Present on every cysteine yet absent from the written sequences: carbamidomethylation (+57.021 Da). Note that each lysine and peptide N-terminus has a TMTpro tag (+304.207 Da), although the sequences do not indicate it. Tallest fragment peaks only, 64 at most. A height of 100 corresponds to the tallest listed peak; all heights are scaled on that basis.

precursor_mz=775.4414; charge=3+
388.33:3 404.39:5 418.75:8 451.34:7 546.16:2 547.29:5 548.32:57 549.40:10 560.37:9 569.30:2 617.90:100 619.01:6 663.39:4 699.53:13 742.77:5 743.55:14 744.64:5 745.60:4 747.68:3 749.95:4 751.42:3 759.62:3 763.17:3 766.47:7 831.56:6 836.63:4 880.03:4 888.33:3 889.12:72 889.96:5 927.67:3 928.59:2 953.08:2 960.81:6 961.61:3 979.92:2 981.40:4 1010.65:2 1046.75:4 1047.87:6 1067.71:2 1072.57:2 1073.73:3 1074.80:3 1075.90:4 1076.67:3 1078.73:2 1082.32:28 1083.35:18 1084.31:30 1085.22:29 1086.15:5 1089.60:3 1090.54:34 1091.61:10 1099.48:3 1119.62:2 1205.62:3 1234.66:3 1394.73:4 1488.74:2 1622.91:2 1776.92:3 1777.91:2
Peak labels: 451.34 = y1 +K | 548.32 = y2 +P | 663.39 = y3 +D | 927.67 = y5 +TY | 1090.54 = y6 +Y | 1205.62 = y7 +N[Deamidated] | 1488.74 = y9 +PW | 404.39 = b1 +V | 836.63 = b2 +K | 418.75 = b2^2 | 1119.62 = b4 +PW | 560.37 = b4^2 | 1234.66 = b5 +N[Deamidated] | 617.90 = b5^2 | 699.53 = b6^2 +Y | 749.95 = b7^2 +T | 831.56 = b8^2 +Y | 1776.92 = b9 +D | 889.12 = b9^2 | 1072.57 = y6-H2O | 549.40 = y2 isotope | 928.59 = y5 isotope | 1091.61 = y6 isotope | 1777.91 = b9 isotope
Suggested sequence: VKPWN[Deamidated]YTYDPK
How sure: 0.99
Formula: C92[13C]21H169N17[15N]6O28
Mass error: -0.4 ppm
Explained intensity: 60%
Cleavages seen: 9 of 10
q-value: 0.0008
Taxon: Homo sapiens

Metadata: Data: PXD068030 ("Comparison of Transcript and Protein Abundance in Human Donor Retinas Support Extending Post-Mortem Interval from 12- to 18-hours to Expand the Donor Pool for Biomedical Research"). The sample comes from Homo sapiens. Conditions of this sample: material: retina (macular punch inferior to fovea); mixed in multiplex: post-mortem interval 12 h and 18 h, 7 donors; fraction: high pH fraction 33% acetonitrile. Proteins were cut into peptides with trypsin. Spectra were recorded on Orbitrap Eclipse using CID fragmentation. Fragment m/z values are accurate only to about 0.5.